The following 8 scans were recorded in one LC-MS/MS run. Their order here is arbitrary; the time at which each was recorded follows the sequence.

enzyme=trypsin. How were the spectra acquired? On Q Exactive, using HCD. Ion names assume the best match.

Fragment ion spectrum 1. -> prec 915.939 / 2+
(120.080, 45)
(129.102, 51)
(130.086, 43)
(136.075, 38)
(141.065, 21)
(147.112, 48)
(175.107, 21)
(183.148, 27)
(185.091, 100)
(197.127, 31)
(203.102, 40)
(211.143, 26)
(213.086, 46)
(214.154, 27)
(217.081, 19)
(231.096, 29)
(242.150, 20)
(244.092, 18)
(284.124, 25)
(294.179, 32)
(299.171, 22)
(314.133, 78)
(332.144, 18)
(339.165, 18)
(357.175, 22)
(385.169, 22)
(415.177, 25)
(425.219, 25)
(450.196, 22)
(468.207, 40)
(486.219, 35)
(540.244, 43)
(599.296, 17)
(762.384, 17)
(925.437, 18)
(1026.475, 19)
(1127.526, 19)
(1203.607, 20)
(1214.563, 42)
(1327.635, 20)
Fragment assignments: 147.112: y1 +K; 294.179: y2 +F; 425.219: y3 +M; 540.244: y4 +D; 925.437: y8; 1026.475: y9 +T; 1127.526: y10 +T; 1214.563: y11 +S; 1327.635: y12 +L; 203.102: b2 +TT; 332.144: b3 +E; 129.102: y1-H2O; 130.086: y1-NH3; 185.091: b2-H2O; 314.133: b3-H2O; 415.177: b4-H2O; 486.219: b5-H2O; 599.296: b6-H2O; 175.107: a2; 213.086: int. TE-H2O; 231.096: int. TE; 299.171: int. NAI; 120.080: imm(F)
Likeliest peptide: TTETALSTTSNAIDMFK, 99%
Retention time: 110.2 min

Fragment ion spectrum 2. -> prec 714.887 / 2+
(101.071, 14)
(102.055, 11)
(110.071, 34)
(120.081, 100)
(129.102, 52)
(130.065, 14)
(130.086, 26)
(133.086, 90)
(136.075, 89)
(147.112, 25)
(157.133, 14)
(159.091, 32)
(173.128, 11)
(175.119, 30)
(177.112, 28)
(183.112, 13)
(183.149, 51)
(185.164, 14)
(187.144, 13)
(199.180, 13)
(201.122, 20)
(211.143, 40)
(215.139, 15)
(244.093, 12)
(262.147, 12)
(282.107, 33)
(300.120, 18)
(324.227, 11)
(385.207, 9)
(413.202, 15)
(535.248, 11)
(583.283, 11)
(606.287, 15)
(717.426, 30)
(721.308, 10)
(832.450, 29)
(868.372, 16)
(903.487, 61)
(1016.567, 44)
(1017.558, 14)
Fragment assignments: 175.119: y1 +R; 262.147: y2 +S; 717.426: y6; 832.450: y7 +D; 903.487: y8 +A; 1016.567: y9 +L; 300.120: b3 +DSP; 413.202: b4 +L; 282.107: b3-H2O; 385.207: a4; 324.227: int. PLL; 101.071: imm(Q)
Likeliest peptide: DSPLLADTQLLSR, 99%
Retention time: 113.0 min

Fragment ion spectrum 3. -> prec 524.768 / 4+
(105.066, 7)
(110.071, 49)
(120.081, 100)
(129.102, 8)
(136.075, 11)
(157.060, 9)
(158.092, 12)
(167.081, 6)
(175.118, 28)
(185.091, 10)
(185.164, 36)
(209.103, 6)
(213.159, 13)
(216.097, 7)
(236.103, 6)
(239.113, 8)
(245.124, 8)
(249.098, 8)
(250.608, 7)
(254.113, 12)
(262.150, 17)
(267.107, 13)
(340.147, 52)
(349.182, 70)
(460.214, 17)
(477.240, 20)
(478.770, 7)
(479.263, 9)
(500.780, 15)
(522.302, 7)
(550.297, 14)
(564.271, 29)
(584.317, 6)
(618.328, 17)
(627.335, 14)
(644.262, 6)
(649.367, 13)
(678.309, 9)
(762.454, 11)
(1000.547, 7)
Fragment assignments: 175.118: y1 +R; 262.150: y2 +S; 349.182: y3 +S; 477.240: y4 +Q; 564.271: y5 +S; 678.309: y6 +N; 213.159: b2 +LV; 479.263: b4 +EH; 550.297: b5 +A; 649.367: b6 +V; 762.454: b7 +L; 1000.547: b9 +HT; 500.780: b9++; 158.092: y1-NH3; 245.124: y2-NH3; 460.214: y4-NH3; 627.335: b12-H2O++; 185.164: a2; 522.302: a5; 167.081: int. PS-H2O; 185.091: int. PS; 209.103: int. HA; 216.097: int. SQ; 239.113: int. HT; 249.098: int. EH-H2O; 267.107: int. EH; 110.071: imm(H); 120.081: imm(F)
Likeliest peptide: LVEHAVLHTPSSFNSQSSR, 99%
Retention time: 51.1 min

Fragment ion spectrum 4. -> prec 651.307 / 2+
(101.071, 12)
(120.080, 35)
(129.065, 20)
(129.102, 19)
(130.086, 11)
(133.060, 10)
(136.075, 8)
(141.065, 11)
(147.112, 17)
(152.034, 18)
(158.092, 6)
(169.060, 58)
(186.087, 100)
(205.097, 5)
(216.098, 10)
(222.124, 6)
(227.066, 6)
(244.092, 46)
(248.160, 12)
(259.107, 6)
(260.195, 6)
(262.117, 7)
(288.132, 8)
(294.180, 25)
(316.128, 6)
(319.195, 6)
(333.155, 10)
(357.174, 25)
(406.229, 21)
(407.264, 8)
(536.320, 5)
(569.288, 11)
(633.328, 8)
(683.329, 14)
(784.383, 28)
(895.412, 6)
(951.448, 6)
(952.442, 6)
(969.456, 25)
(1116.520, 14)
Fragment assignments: 147.112: y1 +K; 248.160: y2 +T; 319.195: y3 +A; 406.229: y4 +S; 569.288: y5 +Y; 683.329: y6 +N; 784.383: y7 +T; 969.456: y9 +GQ; 1116.520: y10 +F; 186.087: b2 +GQ; 333.155: b3 +F; 129.102: y1-H2O; 130.086: y1-NH3; 895.412: y8-NH3; 951.448: y9-H2O; 952.442: y9-NH3; 169.060: b2-NH3; 316.128: b3-NH3; 158.092: a2; 205.097: int. FG; 216.098: int. TN; 101.071: imm(Q); 120.080: imm(F); 136.075: imm(Y)
Likeliest peptide: GQFGQTNYSATK, 99%
Retention time: 31.7 min

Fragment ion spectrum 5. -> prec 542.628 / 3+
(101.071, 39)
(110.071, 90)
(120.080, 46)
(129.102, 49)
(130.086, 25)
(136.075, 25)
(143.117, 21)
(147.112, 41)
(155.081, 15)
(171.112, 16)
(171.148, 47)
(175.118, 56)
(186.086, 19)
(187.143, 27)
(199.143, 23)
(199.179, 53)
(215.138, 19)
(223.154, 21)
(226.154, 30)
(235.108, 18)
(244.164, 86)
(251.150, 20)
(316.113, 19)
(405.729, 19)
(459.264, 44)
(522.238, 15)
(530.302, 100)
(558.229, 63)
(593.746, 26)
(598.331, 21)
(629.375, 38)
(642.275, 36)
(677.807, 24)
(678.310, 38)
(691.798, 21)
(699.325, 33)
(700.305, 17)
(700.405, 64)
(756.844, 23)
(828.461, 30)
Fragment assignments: 175.118: y1 +R; 459.264: y4 +NAV; 530.302: y5 +A; 629.375: y6 +V; 700.405: y7 +A; 828.461: y8 +Q; 199.143: b2 +VV; 699.325: b7; 171.148: a2; 316.113: int. DEA; 101.071: imm(Q)
Likeliest peptide: VVGQDEAVQAVANAVR, 99%
Retention time: 97.4 min

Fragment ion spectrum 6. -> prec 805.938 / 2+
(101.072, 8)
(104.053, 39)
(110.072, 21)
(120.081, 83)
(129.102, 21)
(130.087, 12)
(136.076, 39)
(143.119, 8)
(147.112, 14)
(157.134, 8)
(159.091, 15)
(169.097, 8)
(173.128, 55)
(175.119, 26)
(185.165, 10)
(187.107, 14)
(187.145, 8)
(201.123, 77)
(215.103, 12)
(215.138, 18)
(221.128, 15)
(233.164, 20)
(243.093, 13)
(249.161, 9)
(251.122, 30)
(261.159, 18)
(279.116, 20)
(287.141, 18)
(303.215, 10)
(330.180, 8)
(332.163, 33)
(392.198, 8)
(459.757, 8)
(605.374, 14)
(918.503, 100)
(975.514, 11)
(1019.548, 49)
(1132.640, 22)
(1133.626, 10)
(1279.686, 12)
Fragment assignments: 175.119: y1 +R; 605.374: y5; 918.503: y8 +PSE; 459.757: y8++; 1019.548: y9 +T; 1132.640: y10 +L; 1279.686: y11 +F; 201.123: b2 +SL; 332.163: b3 +M; 173.128: a2; 187.145: int. LT-CO; 215.138: int. LT; 233.164: int. FL-CO; 251.122: int. MF-CO; 261.159: int. FL; 279.116: int. MF; 392.198: int. LMF; 104.053: imm(M); 120.081: imm(F)
Likeliest peptide: SLMFLTPSELGFLR, 99%
Retention time: 159.2 min

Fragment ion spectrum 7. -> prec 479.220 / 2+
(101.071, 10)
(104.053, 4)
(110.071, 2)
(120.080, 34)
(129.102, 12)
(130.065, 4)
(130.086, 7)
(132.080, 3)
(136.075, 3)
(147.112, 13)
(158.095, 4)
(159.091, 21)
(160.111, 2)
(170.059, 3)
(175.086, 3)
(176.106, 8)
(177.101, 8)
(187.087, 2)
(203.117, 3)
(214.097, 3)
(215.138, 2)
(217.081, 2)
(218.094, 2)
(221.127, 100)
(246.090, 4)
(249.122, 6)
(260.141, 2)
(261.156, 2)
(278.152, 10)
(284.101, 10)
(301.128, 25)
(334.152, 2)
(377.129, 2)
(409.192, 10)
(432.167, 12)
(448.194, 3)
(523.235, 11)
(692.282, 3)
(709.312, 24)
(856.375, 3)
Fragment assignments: 147.112: y1 +K; 278.152: y2 +M; 409.192: y3 +M; 523.235: y4 +N; 709.312: y5 +W; 856.375: y6 +F; 249.122: b2 +TF; 129.102: y1-H2O; 130.086: y1-NH3; 260.141: y2-H2O; 692.282: y5-NH3; 221.127: a2; 218.094: int. NM-CO; 246.090: int. NM; 301.128: int. WN; 334.152: int. FW; 377.129: int. NMM; 432.167: int. WNM; 448.194: int. FWN; 104.053: imm(M); 120.080: imm(F); 159.091: imm(W)
Likeliest peptide: TFWNMMK, 99%
Retention time: 89.7 min

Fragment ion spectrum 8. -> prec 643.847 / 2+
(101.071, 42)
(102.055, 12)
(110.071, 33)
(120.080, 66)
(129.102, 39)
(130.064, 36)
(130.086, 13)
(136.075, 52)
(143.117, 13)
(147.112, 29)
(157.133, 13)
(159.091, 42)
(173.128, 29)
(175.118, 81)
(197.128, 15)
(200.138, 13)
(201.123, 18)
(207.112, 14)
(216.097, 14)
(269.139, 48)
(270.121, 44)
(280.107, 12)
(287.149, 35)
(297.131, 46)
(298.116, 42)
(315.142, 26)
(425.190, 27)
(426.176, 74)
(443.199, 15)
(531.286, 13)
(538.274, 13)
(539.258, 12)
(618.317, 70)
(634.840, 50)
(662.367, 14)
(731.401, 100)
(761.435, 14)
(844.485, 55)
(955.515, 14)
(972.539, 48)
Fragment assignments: 175.118: y1 +R; 531.286: y4 +QLD; 618.317: y5 +S; 731.401: y6 +L; 844.485: y7 +I; 972.539: y8 +Q; 315.142: b2 +QW; 443.199: b3 +Q; 955.515: y8-NH3; 297.131: b2-H2O; 298.116: b2-NH3; 425.190: b3-H2O; 426.176: b3-NH3; 538.274: b4-H2O; 539.258: b4-NH3; 101.071: a1; 287.149: a2; 634.840: precursor-H2O++; 173.128: int. LS-CO; 201.123: int. LS; 216.097: int. SQ; 159.091: imm(W)
Likeliest peptide: QWQILSQLDR, 99%
Retention time: 110.1 min